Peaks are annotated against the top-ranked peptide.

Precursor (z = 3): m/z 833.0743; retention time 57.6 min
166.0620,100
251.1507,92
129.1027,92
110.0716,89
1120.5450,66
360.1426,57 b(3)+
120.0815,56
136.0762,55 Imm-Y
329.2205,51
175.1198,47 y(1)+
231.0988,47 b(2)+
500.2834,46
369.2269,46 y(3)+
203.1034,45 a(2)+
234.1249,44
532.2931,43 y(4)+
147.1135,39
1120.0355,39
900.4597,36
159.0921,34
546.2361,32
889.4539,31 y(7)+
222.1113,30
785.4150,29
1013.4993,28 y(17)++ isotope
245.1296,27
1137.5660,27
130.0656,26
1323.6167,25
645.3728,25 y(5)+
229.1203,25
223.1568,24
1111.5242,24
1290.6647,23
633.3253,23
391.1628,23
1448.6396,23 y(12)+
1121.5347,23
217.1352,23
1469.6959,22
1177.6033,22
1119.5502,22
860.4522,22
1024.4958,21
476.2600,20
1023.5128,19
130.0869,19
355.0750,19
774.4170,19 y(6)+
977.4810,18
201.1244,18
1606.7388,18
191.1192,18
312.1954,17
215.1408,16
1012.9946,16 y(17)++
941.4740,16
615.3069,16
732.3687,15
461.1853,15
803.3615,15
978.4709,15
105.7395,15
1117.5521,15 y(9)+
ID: TEEIYATLKDESDIDEIYPPR
Est. probability: 99%
Mods: none | Formula: C110H169N25O41 | Monoisotopic mass: 2496.1908 Da | Precursor mass error: +4.1 ppm | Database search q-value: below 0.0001 | Organism: Saccharomyces cerevisiae | Order not shown by the fragments: T1-E2, Y5-K9, D10-S12, D13-I14

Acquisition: The sample material stems from Saccharomyces cerevisiae. The sample: material: mitochondria; genotype: wild type; method: Orbitrap Exploris 480, DDA positive mode. Peptides were produced with trypsin as the protease. Method used for fragmentation: HCD.